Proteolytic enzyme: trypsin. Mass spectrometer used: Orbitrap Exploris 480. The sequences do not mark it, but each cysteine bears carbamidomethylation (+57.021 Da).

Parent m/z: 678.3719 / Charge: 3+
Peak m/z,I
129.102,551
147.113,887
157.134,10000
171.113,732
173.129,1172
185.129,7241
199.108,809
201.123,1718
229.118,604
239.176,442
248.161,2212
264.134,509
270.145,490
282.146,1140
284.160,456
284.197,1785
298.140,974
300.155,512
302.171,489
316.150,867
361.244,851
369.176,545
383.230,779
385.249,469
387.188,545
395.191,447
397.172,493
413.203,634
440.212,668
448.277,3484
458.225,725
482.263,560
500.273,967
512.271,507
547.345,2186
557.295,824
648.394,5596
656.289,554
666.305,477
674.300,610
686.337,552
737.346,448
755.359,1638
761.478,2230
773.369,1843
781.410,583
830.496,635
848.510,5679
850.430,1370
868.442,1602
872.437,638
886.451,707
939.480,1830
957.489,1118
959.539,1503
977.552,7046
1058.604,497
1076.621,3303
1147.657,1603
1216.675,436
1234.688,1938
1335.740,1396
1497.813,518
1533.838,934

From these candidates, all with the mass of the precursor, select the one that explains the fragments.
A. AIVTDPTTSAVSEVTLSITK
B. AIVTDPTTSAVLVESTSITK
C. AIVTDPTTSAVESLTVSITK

Candidate C. The number of matched b and y ions is 17 for A, 16 for B and 20 for C.

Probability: 99%
Marked peaks: 129.102 -> y(1)-H2O, 147.113 -> y(1), 157.134 -> a(2), 171.113 -> internal-AV, 173.129 -> internal-VT-CO, 185.129 -> b(2), 199.108 -> internal-PT, 201.123 -> internal-VT, 229.118 -> internal-VE, 248.161 -> y(2), 282.146 -> internal-PTT-H2O, 284.160 -> internal-SLT-H2O, 284.197 -> b(3), 298.140 -> internal-VTD-H2O, 300.155 -> internal-PTT, 302.171 -> internal-SLT, 316.150 -> internal-VTD, 361.244 -> y(3), 385.249 -> b(4), 387.188 -> internal-PTTS, 413.203 -> internal-VTDP, 448.277 -> y(4), 458.225 -> internal-PTTSA, 482.263 -> b(5)-H2O, 500.273 -> b(5), 547.345 -> y(5), 557.295 -> internal-PTTSAV, 648.394 -> y(6), 761.478 -> y(7), 781.410 -> b(8)-H2O, 830.496 -> y(8)-H2O, 848.510 -> y(8), 868.442 -> b(9)-H2O, 886.451 -> b(9), 939.480 -> b(10)-H2O, 957.489 -> b(10), 959.539 -> y(9)-H2O, 977.552 -> y(9), 1058.604 -> y(10)-H2O, 1076.621 -> y(10), 1147.657 -> y(11), 1216.675 -> y(12)-H2O, 1234.688 -> y(12), 1335.740 -> y(13), 1533.838 -> y(15)